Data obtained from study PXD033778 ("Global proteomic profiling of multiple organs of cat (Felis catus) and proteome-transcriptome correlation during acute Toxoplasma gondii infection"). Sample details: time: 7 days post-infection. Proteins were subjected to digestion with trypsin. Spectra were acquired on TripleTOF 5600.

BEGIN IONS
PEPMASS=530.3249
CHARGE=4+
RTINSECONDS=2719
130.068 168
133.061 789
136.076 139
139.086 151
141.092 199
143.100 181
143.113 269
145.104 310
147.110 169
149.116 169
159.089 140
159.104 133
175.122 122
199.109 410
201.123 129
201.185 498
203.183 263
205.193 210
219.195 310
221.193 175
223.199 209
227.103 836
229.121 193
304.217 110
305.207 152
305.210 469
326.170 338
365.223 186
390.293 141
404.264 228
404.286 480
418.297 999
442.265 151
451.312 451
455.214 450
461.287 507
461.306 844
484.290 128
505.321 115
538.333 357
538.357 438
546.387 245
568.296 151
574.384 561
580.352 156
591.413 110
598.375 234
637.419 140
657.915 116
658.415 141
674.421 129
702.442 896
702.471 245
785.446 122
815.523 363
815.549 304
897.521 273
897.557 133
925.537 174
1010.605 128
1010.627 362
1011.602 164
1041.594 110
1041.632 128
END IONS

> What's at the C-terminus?
Lysine, written K.

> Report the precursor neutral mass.
2117.270 Da, i.e. (m/z − 1.00728) × 4.

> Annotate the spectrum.
tag ion = 305.21; int. PEV = 326.17; b(1) = 404.29; y(1) = 451.31; int. PEVE = 455.21; b(2) = 461.31; y(2) = 538.36; a(3) = 546.39; int. PEVEL = 568.30; b(3) = 574.38; y(3) = 637.42; b(4) = 702.44; b(5) = 815.52; b(7) = 1041.63

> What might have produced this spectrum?
1. (+304.21)-VGIQLPEVELVVSK(+304.21) (firm, 99%)

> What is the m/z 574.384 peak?
Peak m/z 574.384 -> b(3): the first 3 residues (VGI), charge 1+.

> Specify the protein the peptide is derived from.
PDZ domain-containing protein (AHNAK, A0ABI8ARC1), residues 5736 to 5749.